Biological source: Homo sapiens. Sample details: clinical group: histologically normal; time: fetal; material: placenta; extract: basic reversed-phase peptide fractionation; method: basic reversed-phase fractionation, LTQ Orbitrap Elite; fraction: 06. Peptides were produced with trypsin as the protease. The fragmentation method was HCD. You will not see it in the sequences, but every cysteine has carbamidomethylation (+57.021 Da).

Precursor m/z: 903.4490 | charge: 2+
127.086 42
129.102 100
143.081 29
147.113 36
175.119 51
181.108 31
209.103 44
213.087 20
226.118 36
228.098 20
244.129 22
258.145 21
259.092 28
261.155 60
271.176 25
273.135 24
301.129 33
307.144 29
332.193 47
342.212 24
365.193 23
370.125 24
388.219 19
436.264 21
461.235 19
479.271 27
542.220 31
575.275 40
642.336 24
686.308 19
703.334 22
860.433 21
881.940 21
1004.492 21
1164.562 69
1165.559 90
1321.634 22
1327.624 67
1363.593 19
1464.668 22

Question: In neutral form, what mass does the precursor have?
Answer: The expression (m/z − 1.00728) × 2 evaluates to 1804.883 Da.

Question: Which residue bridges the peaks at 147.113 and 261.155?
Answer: The step is 114.042; asparagine (N) has residue mass 114.043 and matches it.

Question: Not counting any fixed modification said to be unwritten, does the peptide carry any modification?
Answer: Reportable modification: yes; carbamylation on the N-terminus.

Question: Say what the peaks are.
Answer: y1-H2O = 129.102, b1 = 143.081, y1 = 147.113, internal-AH-CO = 181.108, internal-AH = 209.103, y2-NH3 = 244.129, y2 = 261.155, b2 = 271.176, internal-HY-CO = 273.135, internal-HY = 301.129, y3 = 332.193, b3 = 342.212, y4 = 461.235, b4 = 479.271, y5 = 575.275, b5 = 642.336, y6-NH3 = 686.308, y6 = 703.334, b9 = 1004.492, y11 = 1164.562, y11 13C = 1165.559, y12 = 1327.624

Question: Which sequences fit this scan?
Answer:
#1 (carb)-VKAHYGGFTVQNEANK (confident)

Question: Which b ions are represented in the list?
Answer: b1, b2, b3, b4, b5 and b9.

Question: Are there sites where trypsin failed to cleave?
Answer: Missed sites: 1, after K2.

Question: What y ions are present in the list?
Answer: y1, y2, y3, y4, y5, y6, y11 and y12.